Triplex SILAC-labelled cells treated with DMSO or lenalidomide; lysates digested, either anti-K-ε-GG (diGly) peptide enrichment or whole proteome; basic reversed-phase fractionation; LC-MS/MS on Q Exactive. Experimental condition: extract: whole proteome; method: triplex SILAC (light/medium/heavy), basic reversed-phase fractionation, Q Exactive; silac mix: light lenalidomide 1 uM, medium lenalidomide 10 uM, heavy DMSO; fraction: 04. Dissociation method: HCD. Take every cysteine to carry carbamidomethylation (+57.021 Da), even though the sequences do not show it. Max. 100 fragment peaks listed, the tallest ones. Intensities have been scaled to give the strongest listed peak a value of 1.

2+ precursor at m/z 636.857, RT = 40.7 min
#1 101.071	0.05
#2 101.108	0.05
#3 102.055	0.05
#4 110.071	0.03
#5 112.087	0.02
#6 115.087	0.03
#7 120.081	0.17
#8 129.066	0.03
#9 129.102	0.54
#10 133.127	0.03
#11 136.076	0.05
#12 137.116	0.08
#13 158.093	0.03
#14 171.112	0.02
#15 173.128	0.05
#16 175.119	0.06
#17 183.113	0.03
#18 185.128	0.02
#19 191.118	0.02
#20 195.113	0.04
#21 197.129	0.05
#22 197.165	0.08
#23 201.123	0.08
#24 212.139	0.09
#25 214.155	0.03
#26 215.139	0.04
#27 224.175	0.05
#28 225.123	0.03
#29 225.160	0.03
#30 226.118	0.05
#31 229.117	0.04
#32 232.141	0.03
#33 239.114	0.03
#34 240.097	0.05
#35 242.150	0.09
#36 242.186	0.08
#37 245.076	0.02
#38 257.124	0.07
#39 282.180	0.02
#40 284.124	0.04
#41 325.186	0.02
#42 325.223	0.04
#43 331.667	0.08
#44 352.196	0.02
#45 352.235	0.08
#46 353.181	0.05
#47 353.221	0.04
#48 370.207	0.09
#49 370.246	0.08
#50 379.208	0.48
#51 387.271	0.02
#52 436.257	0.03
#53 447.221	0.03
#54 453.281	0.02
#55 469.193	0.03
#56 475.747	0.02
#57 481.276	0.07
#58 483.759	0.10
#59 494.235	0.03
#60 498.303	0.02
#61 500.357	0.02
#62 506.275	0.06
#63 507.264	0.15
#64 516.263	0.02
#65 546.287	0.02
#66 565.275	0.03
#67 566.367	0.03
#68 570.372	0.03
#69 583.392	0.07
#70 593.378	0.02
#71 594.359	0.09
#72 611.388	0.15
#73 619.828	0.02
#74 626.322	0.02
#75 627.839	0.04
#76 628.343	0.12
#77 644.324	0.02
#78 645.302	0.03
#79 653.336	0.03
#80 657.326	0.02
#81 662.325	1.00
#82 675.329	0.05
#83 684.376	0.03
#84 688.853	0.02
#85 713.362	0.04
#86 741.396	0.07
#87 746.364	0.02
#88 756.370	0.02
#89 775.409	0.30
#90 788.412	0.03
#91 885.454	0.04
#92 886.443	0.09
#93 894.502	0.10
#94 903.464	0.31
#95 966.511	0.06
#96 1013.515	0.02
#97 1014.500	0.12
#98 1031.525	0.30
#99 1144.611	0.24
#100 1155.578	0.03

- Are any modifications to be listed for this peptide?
  No, none.

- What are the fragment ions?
  175.119 y1, 232.141 y2, 379.208 y3, 494.235 y4, 565.275 y5, 662.325 y6, 331.667 y6^2+, 775.409 y7, 903.464 y8, 1031.525 y9, 516.263 y9^2+, 1144.611 y10, 242.186 b2, 370.246 b3, 498.303 b4, 611.388 b5, 894.502 b8, 158.093 y1-17, 645.302 y6-17, 885.454 y8-18, 886.443 y8-17, 1013.515 y9-18, 1014.500 y9-17, 507.264 y9-18^2+, 224.175 b2-18, 225.160 b2-17, 352.235 b3-18, 353.221 b3-17, 481.276 b4-17, 593.378 b5-18, 594.359 b5-17, 101.108 a1, 583.392 a5, 628.343 prec-17^2+, 214.155 int. LQ-28, 242.150 int. LQ, 257.124 int. QQ, 282.180 int. LPA, 284.124 int. PAD, 370.207 int. LQQ, 101.071 imm Q, 112.087 imm R-17, 120.081 imm F

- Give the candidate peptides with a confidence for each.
  KLQQLPADFGR, probability 0.99

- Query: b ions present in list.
  b2, b3, b4, b5 and b8.

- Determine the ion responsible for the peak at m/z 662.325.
  The ion y6 accounts for m/z 662.325: the last 6 residues (PADFGR), charge 1+.

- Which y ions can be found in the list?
  y1, y2, y3, y4, y5, y6, y7, y8, y9 and y10.